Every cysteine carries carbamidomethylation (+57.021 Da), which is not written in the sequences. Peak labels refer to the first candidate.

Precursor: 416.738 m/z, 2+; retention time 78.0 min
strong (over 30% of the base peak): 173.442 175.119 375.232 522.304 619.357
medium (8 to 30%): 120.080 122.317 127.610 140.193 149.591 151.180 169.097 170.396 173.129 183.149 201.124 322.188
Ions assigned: 175.119 = y1, 375.232 = y3, 522.304 = y4, 619.357 = y5, 173.129 = internal SL-CO, 201.124 = internal SL, 120.080 = F immonium
Putative IDs:
1. VNPFSLR: very strong
Modifications: none; Elemental formula: C38H61N11O10; Backbone bonds with an ion: 4 of 6; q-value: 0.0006; Protein match: Dual specificity testis-specific protein kinase 1 (Tesk1, O70146)

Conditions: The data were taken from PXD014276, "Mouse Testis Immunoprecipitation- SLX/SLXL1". Sample species: Mus musculus. Immunoprecipitation of SLX/SLXL1 from mouse testis lysate followed by mass spectrometry. Testes from wild type, Slx knockout, Slxl1 knockout and double knockout males were compared to identify interacting proteins. Recorded for this sample: material: testis lysate; treatment: SLX/SLXL1 antibody immunoprecipitation. The peptides result from digestion with trypsin. For these spectra the fragmentation method was HCD.